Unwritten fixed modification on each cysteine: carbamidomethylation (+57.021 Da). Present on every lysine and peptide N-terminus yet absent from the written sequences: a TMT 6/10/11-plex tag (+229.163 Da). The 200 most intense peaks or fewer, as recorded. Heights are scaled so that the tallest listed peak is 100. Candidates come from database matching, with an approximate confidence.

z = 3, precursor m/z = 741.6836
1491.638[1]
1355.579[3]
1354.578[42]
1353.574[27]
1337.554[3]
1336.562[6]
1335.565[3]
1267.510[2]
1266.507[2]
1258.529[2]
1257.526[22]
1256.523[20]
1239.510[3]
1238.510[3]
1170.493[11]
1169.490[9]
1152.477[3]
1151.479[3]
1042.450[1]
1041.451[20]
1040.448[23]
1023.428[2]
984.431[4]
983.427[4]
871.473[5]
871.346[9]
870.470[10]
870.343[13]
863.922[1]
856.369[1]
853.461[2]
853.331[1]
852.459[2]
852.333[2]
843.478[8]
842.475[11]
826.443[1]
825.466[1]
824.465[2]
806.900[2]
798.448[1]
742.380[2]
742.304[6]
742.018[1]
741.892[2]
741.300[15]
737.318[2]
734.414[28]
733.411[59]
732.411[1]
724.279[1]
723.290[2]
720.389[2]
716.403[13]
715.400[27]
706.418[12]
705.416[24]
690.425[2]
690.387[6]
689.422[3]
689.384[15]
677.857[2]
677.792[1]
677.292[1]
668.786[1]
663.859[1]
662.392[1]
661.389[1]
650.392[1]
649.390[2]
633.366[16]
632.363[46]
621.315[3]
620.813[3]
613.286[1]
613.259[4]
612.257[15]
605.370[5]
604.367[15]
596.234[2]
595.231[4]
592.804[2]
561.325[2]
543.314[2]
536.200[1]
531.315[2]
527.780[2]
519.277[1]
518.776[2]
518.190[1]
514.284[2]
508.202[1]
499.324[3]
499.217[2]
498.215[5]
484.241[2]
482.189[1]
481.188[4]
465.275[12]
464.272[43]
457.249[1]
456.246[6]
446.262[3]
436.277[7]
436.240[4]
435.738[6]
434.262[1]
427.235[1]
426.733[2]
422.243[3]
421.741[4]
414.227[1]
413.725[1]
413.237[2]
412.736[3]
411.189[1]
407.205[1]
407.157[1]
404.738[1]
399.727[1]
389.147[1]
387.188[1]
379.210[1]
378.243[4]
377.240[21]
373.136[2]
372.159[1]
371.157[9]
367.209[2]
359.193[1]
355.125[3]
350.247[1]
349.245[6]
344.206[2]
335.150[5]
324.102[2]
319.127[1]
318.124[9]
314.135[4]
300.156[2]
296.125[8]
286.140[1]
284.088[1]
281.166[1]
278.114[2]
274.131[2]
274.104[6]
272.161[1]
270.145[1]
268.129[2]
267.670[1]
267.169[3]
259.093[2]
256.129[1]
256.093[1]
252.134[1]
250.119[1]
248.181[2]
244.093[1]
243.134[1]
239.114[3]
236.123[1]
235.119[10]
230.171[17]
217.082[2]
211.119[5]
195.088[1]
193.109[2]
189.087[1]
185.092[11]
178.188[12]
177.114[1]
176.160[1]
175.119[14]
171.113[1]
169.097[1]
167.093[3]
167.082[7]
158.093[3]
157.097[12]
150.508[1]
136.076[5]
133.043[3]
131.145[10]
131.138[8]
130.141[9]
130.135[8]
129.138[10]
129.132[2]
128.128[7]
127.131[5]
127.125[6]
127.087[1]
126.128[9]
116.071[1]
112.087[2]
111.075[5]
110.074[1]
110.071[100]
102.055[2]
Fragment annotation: 175.119 y1 +R; 335.150 y2 +C; 498.215 y3 +Y; 612.257 y4 +N; 371.157 y5(2+) +E; 870.343 y6 +E; 983.427 y7 +L; 1040.448 y8 +G; 1169.490 y9 +E; 1256.523 y10 +S; 1353.574 y11 +P; 677.292 y11(2+); 377.240 b1 +F; 464.272 b2 +S; 561.325 b3 +P; 632.363 b4 +A; 733.411 b5 +T; 870.470 b6 +H; 435.738 b6(2+); 527.780 b8(2+) +PS; 620.813 b10(2+) +EG; 158.093 y1-NH3; 318.124 y2-NH3; 481.188 y3-NH3; 595.231 y4-NH3; 723.290 y5-H2O; 724.279 y5-NH3; 852.333 y6-H2O; 1023.428 y8-NH3; 1151.479 y9-H2O; 1238.510 y10-H2O; 1335.565 y11-H2O; 446.262 b2-H2O; 543.314 b3-H2O; 715.400 b5-H2O; 852.459 b6-H2O; 426.733 b6-H2O(2+); 518.776 b8-H2O(2+); 349.245 a1; 436.277 a2; 604.367 a4; 705.416 a5; 842.475 a6; 157.097 SP-CO internal; 167.082 SP-H2O internal; 169.097 PA internal; 171.113 GL internal; 185.092 SP internal; 189.087 SE-CO internal; 211.119 TH-CO internal; 217.082 SE internal; 235.119 HP internal; 239.114 TH internal; 243.134 LE internal; 244.093 EN internal; 250.119 NY-CO internal; 252.134 PAT-H2O internal; 256.093 SEG-H2O internal; 256.129 SPA internal; 259.093 EE internal; 270.145 PAT internal; 274.104 SEG internal; 278.114 NY internal; 296.125 PSE-H2O internal; 300.156 EGL internal; 314.135 PSE internal; 324.102 YC internal; 355.125 EEN-H2O internal; 373.136 EEN internal; 387.188 SEGL internal; 389.147 ENY-H2O internal; 407.157 ENY internal; 407.205 PATH internal; 484.241 PSEGL internal; 536.200 EENY internal; 613.286 PSEGLE internal; 102.055 imm E; 110.071 imm H; 112.087 imm R-NH3; 133.043 imm C(cam); 136.076 imm Y; 230.171 tag ion; 126.128 tag reporter; 127.125 tag reporter; 127.131 tag reporter; 128.128 tag reporter; 129.132 tag reporter; 129.138 tag reporter; 130.135 tag reporter; 130.141 tag reporter; 131.138 tag reporter; 131.145 tag reporter; 111.075 imm H+i; 236.123 HP internal+i; 319.127 y2-NH3+i; 350.247 a1+i; 378.243 b1+i; 427.235 b6-H2O(2+)+i; 436.240 b6(2+)+i; 465.275 b2+i; 482.189 y3-NH3+i; 499.217 y3+i; 519.277 b8-H2O(2+)+i; 596.234 y4-NH3+i; 605.370 a4+i; 613.259 y4+i; 621.315 b10(2+)+i; 633.366 b4+i; 677.792 y11(2+)+i; 706.418 a5+i; 716.403 b5-H2O+i; 734.414 b5+i; 843.478 a6+i; 853.331 y6-H2O+i; 853.461 b6-H2O+i; 871.346 y6+i; 871.473 b6+i; 984.431 y7+i; 1041.451 y8+i; 1042.450 y8+2i; 1152.477 y9-H2O+i; 1170.493 y9+i; 1239.510 y10-H2O+i; 1257.526 y10+i; 1258.529 y10+2i; 1354.578 y11+i; 1355.579 y11+2i
First choice: FSPATHPSEGLEENYCR
Certainty: near certain, 99%
Could also be: none found
Precursor error: +1.1 ppm
Intensity explained: 85%
Bonds covered: 16 of 16
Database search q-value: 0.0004
Protein: Plasminogen (PLG, P00747)
Measured neutral mass: 2222.029 Da
Residues whose order the peaks leave open: none

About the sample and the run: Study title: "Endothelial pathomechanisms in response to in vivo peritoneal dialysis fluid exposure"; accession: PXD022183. Sample source (organism): Homo sapiens. enzyme=trypsin. For these measurements the instrument was Q Exactive and fragmentation was done by HCD.